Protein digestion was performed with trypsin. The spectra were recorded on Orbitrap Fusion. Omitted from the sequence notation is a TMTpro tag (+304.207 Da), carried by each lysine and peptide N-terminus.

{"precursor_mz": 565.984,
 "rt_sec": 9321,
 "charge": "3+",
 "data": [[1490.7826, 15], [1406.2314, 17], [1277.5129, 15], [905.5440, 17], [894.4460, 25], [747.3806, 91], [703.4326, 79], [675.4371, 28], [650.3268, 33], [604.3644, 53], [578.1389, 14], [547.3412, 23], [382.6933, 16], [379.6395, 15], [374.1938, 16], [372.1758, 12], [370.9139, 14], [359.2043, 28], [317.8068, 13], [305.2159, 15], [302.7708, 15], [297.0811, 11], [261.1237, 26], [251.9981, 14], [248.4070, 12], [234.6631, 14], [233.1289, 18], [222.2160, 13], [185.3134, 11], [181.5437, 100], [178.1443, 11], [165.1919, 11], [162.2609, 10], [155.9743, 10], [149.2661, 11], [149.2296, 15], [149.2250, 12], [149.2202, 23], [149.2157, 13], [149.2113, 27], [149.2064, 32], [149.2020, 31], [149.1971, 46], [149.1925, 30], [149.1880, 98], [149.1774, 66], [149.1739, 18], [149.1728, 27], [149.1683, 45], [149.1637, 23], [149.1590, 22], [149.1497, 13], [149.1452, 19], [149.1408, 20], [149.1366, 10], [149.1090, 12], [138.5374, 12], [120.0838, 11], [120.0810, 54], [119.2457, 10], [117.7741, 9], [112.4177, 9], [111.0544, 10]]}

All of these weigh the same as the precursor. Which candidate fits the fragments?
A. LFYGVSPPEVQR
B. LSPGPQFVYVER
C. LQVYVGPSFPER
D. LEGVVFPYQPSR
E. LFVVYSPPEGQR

Result: D, LEGVVFPYQPSR. Series b and y, matched ions: 0 for A, 0 for B, 0 for C, 8 for D and 0 for E.

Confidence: 99%
Fragment assignments:
- 359.2043: y3
- 650.3268: y5
- 747.3806: y6
- 374.1938: y6++
- 894.4460: y7
- 547.3412: b2
- 604.3644: b3
- 703.4326: b4
- 675.4371: a4
- 120.0810: Imm-F
- 305.2159: cleaved tag